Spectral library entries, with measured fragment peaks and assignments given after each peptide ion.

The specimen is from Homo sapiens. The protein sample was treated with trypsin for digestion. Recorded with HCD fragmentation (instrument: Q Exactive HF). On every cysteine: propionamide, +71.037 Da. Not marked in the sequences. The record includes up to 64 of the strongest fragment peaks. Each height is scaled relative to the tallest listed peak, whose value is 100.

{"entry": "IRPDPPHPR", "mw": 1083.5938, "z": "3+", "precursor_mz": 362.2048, "x": [84.045, 84.081, 85.040, 86.097, 88.040, 101.071, 110.071, 115.087, 120.081, 127.050, 129.066, 129.102, 130.086, 136.076, 141.102, 143.081, 143.118, 145.061, 147.113, 165.102, 173.056, 173.128, 175.119, 181.060, 185.165, 198.087, 200.139, 204.134, 205.119, 209.055, 218.150, 235.118, 240.134, 244.092, 247.107, 253.165, 253.645, 255.145, 258.144, 263.102, 270.192, 272.171, 276.157, 302.171, 334.139, 341.192, 344.650, 347.192, 365.218, 409.229, 410.287, 418.229, 446.223, 457.285, 480.244, 482.271, 489.266, 497.271, 506.283, 510.223, 551.281, 579.323, 608.302, 623.308], "y": [8, 55, 11, 50, 61, 14, 25, 11, 100, 22, 10, 47, 32, 32, 7, 10, 8, 43, 65, 13, 50, 16, 32, 12, 31, 23, 9, 9, 15, 11, 45, 9, 7, 8, 10, 31, 31, 11, 15, 11, 14, 58, 11, 45, 11, 7, 14, 15, 33, 24, 13, 16, 15, 7, 57, 100, 20, 12, 51, 30, 28, 18, 17, 8], "annotation": ["", "", "", "L/I immonium", "D immonium", "", "H immonium", "", "", "", "", "", "", "", "", "", "", "", "", "", "", "", "y1", "", "", "", "", "", "y3^2", "", "", "", "", "", "", "b2-NH3", "y4^2", "y2-NH3", "", "", "b2", "y2", "", "y5^2", "", "", "", "", "", "y3", "", "", "", "", "", "b4", "", "", "y4", "", "", "b5", "", ""]}
Assignment confidence: high